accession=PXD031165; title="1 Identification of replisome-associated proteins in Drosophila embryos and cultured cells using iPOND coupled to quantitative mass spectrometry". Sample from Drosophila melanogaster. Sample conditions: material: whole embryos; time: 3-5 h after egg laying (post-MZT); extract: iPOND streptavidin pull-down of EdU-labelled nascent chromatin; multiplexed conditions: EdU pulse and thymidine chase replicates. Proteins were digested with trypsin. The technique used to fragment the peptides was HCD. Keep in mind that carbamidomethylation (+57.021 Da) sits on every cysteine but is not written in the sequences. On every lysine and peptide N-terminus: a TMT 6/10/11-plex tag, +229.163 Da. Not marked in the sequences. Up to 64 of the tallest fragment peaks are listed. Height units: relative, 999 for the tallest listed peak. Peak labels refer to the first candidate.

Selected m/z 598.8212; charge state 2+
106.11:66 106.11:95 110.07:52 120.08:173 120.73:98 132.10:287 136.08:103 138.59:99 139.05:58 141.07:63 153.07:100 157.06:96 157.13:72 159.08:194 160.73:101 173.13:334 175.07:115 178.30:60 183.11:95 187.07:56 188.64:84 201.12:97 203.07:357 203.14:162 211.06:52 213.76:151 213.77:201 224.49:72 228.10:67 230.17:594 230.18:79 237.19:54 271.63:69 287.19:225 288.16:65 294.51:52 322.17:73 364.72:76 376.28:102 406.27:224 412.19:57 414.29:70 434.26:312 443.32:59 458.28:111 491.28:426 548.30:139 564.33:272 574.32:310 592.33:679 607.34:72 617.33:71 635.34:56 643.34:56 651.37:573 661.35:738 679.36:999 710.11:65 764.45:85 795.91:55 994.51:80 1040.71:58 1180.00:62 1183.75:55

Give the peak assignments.
mz,ion
132.10,y1
203.14,y2
287.19,b1
434.26,b2
491.28,b3
592.33,b4
679.36,b5
994.51,b8
574.32,b4-H2O
661.35,b5-H2O
406.27,a2
564.33,a4
651.37,a5
141.07,int(GT-H2O)
159.08,int(GT)
173.13,int(SI-CO)
175.07,int(SD-CO)
183.11,int(SI-H2O)
187.07,int(DA)
201.12,int(SI)
203.07,int(SD)
288.16,int(SIS)
120.08,imm F
230.17,cleaved tag

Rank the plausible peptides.
GFGTSISDAL
Chance of being right: 99%

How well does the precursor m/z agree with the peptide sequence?
m/z (calc) = 598.8217; error = -0.8 ppm.

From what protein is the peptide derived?
LD43819p (Dmel\CG1416, Q9V9Q4), residues 345 to 354; it is shared, with other genes numbering 1.